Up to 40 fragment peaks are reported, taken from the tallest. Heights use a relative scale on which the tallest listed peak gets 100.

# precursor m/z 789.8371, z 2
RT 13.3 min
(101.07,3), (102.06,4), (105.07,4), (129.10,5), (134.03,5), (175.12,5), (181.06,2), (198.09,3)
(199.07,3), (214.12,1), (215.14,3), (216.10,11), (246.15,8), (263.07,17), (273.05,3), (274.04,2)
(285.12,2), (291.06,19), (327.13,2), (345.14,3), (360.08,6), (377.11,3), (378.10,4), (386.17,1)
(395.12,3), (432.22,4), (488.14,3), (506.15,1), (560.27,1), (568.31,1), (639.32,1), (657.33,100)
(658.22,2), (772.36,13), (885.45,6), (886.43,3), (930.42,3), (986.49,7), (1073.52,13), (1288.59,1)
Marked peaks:
  657.33 y7
  772.36 y8
  1073.52 y11
  246.15 y2
  986.49 y10
  885.45 y9
  175.12 y1
  432.22 y4
  102.06 immonium E
  215.14 TL internal
  488.14 b4-H2O
  377.11 b3
  506.15 b4
  639.32 y7-H2O
  560.27 y6
Suggested sequence: C(+57.02)ESQ(+0.98)STLDPGAGEAR
Confidence: 0.99
Formula: C61H99N19O28S
Share of listed intensity explained: 61%
Protein's organism: Homo sapiens
Order not shown by the fragments: C1-S3, G10-A11, G12-E13

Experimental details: The sample is from Homo sapiens. Recorded for this sample: run type: fraction series; material: post-mortem brain tissue; clinical group: dementia; fraction: ERLIC fraction 18. Cleavage enzyme: trypsin. Fragment ions were generated by HCD.